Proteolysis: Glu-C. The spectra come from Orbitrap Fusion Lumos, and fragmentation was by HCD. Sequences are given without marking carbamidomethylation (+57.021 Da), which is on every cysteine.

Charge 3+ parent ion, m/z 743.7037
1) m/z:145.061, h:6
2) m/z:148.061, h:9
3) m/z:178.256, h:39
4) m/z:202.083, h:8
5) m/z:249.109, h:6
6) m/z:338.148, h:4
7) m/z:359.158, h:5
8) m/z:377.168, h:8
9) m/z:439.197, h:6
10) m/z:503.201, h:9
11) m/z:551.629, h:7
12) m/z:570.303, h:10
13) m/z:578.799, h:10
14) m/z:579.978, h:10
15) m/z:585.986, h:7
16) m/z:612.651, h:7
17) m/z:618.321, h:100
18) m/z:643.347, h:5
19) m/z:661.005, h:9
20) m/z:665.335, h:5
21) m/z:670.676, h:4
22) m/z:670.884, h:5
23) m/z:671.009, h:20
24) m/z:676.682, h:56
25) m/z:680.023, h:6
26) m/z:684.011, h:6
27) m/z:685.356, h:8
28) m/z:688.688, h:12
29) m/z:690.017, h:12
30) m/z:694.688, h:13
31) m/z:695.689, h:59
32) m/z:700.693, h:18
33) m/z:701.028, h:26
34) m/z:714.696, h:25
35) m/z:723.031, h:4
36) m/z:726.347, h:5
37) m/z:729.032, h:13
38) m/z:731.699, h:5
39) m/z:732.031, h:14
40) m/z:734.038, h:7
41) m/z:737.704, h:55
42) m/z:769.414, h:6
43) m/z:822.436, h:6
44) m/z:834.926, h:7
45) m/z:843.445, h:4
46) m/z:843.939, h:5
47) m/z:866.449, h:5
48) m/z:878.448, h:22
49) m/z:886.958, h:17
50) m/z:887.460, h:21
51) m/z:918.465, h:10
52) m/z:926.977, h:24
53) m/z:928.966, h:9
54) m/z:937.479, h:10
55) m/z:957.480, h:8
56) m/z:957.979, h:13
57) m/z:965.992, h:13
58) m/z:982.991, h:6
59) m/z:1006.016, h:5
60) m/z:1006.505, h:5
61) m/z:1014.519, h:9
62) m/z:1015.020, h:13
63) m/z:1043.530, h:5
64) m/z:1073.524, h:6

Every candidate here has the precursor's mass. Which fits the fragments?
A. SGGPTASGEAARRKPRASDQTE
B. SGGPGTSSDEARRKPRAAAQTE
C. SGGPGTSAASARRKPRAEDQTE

Option C. Matched b and y ions: 8 for A, 11 for B and 13 for C.

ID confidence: firm, 99%
Identified fragments: 145.061 (b2), 148.061 (y1), 202.083 (b3), 249.109 (y2), 338.148 (b5-H2O), 359.158 (y3-H2O), 377.168 (y3), 439.197 (b6-H2O), 578.799 (b13 2+), 676.682 (y19 3+), 695.689 (y20 3+), 714.696 (y21 3+), 737.704 (precursor-H2O 3+), 834.926 (y15-NH3 2+), 843.445 (y15 2+), 878.448 (y16-NH3 2+), 886.958 (y16 2+), 887.460 (y16 2+ 13C), 918.465 (b19-NH3 2+), 926.977 (b19 2+), 928.966 (y17-NH3 2+), 937.479 (y17 2+), 957.480 (y18-NH3 2+), 957.979 (y18-NH3 2+ 13C), 965.992 (y18 2+), 1014.519 (y19 2+), 1015.020 (y19 2+ 13C), 1073.524 (y9)